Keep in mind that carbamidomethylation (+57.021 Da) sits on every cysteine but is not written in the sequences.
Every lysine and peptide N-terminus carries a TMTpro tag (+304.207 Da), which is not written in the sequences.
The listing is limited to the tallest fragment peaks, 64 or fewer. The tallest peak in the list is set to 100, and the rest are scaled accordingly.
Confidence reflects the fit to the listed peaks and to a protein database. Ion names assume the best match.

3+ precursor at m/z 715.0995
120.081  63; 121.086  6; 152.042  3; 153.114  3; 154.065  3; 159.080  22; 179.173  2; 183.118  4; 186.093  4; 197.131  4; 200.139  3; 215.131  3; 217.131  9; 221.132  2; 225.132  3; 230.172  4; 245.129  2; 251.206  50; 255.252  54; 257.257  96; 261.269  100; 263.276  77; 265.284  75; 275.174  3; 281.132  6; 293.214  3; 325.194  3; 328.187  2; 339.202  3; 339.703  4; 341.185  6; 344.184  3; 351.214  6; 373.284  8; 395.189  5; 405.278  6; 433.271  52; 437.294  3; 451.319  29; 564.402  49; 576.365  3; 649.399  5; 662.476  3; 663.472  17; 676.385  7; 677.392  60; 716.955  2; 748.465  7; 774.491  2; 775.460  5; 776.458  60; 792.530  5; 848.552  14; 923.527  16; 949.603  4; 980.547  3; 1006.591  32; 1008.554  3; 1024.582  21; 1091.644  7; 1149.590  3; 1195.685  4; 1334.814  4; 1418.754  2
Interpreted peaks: 451.32 [y1 +K], 564.40 [y2 +I], 663.47 [y3 +V], 848.55 [y5 +GQ], 949.60 [y6 +T], 433.27 [b1 +Q], 677.39 [b3 +PF], 776.46 [b4 +V], 923.53 [b5 +F], 1024.58 [b6 +T], 405.28 [a1], 649.40 [a3], 748.47 [a4], 120.08 [Imm-F], 121.09 [Imm-F isotope]
Sequences that fit:
  QPFVFTLGTGQVIK 99%
Mods: only the fixed ones
Mass error: +3.2 ppm
Intensity explained: 38%
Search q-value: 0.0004
Protein match: peptidylprolyl isomerase (Fkbp2, A0A9J7GU62)
Location: 262-275
Observed mass: 2142.277 Da
Specificity: one end was not made by the enzyme
Residues whose order the peaks leave open: P2-F3, L7-G8, G10-Q11

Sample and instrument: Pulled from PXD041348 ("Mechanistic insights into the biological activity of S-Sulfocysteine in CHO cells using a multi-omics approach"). Sample source (organism): Cricetulus griseus. Conditions of this sample: run type: fraction series; strain: CHO-K1 GS; material: cells; extract: tryptic peptides, high pH reversed-phase fraction; fraction: fraction 4. Protease: trypsin. Acquisition instrument: timsTOF Pro.